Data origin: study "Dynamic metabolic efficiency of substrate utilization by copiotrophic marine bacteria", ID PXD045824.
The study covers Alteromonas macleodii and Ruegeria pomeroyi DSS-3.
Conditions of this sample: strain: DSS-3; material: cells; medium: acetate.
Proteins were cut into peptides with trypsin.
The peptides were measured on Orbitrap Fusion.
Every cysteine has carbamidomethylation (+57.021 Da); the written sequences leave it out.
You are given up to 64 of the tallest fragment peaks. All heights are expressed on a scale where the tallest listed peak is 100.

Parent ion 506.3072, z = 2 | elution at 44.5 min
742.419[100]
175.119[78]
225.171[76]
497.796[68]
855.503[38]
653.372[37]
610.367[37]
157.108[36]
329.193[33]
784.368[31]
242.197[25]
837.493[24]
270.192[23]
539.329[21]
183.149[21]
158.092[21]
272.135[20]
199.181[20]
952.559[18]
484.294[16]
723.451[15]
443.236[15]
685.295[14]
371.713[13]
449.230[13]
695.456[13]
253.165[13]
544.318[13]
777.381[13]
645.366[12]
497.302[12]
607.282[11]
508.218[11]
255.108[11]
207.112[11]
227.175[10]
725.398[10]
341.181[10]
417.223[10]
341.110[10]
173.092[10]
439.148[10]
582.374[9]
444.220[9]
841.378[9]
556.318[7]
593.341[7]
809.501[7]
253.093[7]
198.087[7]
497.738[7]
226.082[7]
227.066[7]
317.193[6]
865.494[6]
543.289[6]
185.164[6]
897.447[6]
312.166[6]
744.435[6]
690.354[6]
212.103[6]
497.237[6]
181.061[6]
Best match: RIPTAALNR
Certainty: 0.99
Alternatives: none found
Theoretical neutral mass: 1010.5985 Da | Backbone bonds with an ion: 8 of 8 | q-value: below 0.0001 | Protein match: GTPase Der (der, Q5LR04) | Position in protein: 380-388
Fragment ions: {"y7": 742.419, "y1": 175.119, "precursor-NH3^2": 497.796, "y8": 855.503, "b6": 610.367, "y1-H2O": 157.108, "a2": 242.197, "b8": 837.493, "b2": 270.192, "b5": 539.329, "y1-NH3": 158.092, "y2-NH3": 272.135, "b7": 723.451, "y7^2": 371.713, "a7": 695.456, "b2-NH3": 253.165, "y5": 544.318, "y6": 645.366, "precursor-H2O^2": 497.302, "y7-NH3": 725.398, "int. PTAA": 341.181, "int. TA": 173.092, "a6": 582.374, "b6-NH3": 593.341, "a8": 809.501}
Likely co-fragmented peptide: QDDPLNPGR, charge 2, m/z 506.25; its peaks: y3 329.193, y4 443.236, y5 556.318, y6 653.372